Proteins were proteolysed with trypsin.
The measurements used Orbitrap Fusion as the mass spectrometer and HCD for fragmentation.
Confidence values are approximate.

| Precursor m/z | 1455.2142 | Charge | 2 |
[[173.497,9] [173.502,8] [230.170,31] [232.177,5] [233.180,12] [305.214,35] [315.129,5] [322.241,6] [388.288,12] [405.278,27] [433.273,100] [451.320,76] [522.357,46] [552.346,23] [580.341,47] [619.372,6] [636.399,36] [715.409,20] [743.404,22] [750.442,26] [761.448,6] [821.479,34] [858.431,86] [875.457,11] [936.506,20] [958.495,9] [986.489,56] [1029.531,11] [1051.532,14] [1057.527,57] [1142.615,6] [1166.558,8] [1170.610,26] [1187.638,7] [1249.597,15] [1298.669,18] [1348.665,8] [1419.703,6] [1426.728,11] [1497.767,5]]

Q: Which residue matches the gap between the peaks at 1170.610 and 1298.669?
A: The separation is 128.059, consistent with glutamine (Q) at residue mass 128.059.

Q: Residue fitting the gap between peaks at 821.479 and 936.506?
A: Here the gap is 115.027, a match for aspartate (D) with its residue mass of 115.027.

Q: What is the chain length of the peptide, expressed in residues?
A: Its length is 20 residues.

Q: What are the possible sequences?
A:
1) [TMTpro]-QFYDQALQQAVM[Oxidation]DDDANNAK[TMTpro], 99%

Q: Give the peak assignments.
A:
- 305.214: whole tag
- 315.129: internal DQA
- 405.278: a1
- 433.273: b1
- 451.320: y1
- 522.357: y2
- 552.346: a2
- 580.341: b2
- 619.372: y3-NH3
- 636.399: y3
- 715.409: a3
- 743.404: b3
- 750.442: y4
- 821.479: y5
- 858.431: b4
- 936.506: y6
- 958.495: a5
- 986.489: b5
- 1029.531: a6
- 1051.532: y7
- 1057.527: b6
- 1142.615: a7
- 1166.558: y8
- 1170.610: b7
- 1249.597: y9-CH4SO
- 1298.669: b8
- 1348.665: y10-CH4SO
- 1419.703: y11-CH4SO
- 1426.728: b9
- 1497.767: b10